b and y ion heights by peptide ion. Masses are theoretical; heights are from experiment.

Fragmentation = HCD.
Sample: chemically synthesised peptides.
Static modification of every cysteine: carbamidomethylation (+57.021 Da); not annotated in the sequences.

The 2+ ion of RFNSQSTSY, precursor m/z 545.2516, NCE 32
• 182.081|100 <y1>
• 269.113|79 <y2>
• 304.177|4 <b2>
• 317.159|6 <b5^2>
• 360.675|5 <b6^2>
• 370.161|3 <y3>
• 418.220|17 <b3>
• 505.252|22 <b4>
• 633.310|60 <b5>
• 720.342|44 <b6>
• 821.390|56 <b7>
• 908.422|47 <b8>

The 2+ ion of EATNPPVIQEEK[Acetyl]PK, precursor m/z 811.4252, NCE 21
• 201.087|2 <b2>
• 244.166|7 <y2>
• 302.135|3 <b3>
• 414.271|2 <y3>
• 416.178|15 <b4>
• 513.230|3 <b5>
• 543.314|2 <y4>
• 555.314|1 <y9^2>
• 603.840|100 <y10^2>
• 660.862|13 <y11^2>
• 672.356|3 <y5>
• 709.352|2 <b7>
• 711.385|10 <y12^2>
• 800.415|9 <y6>
• 822.436|2 <b8>
• 913.499|10 <y7>
• 1012.567|1 <y8>
• 1109.620|19 <y9>
• 1206.673|52 <y10>
• 1320.716|3 <y11>
• 1378.685|2 <b12>

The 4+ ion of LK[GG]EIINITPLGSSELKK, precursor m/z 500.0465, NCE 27
• 147.113|4 <y1>
• 275.208|2 <y2>
• 320.190|11 <y9^3>
• 353.873|4 <y10^3>
• 356.229|5 <b2>
• 374.714|2 <y7^2>
• 388.292|2 <y3>
• 413.245|6 <b6^2>
• 431.256|5 <y8^2>
• 467.277|1 <y13^3>
• 469.787|3 <b7^2>
• 479.782|100 <y9^2>
• 485.272|9 <b3>
• 520.311|8 <b8^2>
• 530.306|46 <y10^2>
• 586.848|6 <y11^2>
• 598.356|36 <b4>
• 604.366|2 <y5>
• 643.869|16 <y12^2>
• 691.398|2 <y6>
• 700.411|2 <y13^2>
• 711.440|11 <b5>
• 748.420|18 <y7>
• 825.483|18 <b6>
• 861.504|7 <y8>
• 938.567|3 <b7>
• 958.557|13 <y9>
• 1059.604|4 <y10>